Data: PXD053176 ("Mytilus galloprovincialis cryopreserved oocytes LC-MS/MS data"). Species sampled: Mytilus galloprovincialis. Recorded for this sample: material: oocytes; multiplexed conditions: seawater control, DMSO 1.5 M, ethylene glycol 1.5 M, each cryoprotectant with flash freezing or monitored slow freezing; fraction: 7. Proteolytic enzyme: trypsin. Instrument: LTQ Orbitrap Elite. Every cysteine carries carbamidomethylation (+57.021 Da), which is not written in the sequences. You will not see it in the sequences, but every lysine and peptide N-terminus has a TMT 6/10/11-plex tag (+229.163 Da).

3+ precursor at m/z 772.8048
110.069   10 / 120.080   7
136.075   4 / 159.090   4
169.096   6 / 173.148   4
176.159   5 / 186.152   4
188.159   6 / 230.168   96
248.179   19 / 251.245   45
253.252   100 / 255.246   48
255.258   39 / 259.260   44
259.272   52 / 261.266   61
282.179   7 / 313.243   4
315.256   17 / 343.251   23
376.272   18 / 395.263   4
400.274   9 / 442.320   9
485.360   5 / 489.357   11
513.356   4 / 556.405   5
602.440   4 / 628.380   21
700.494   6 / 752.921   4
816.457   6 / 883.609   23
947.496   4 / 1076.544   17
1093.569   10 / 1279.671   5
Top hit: LGIDTSMEKPALLLK (99%)
Formula: C97[13C]12H189N20[15N]3O28S
Monoisotopic mass: 2315.4107 Da
Mass error: -7.8 ppm
Explained intensity: 35%
From protein: Metastasis-associated protein MTA (MGAL_10B092860, A0A8B6DSR0)
Species: Mytilus galloprovincialis
Stretches of unproven order: T5-S6, P10-L12
Fragment assignments: cleaved tag = 230.168, b1 = 343.251, y6 = 883.609, b4 = 628.380, y1 = 376.272, b8 = 1076.544, a1 = 315.256, y2 = 489.357, b2 = 400.274, int. PAL = 282.179, b6 = 816.457, a3 = 485.360, b3 = 513.356, b7 = 947.496, y3 = 602.440, int. PALL = 395.263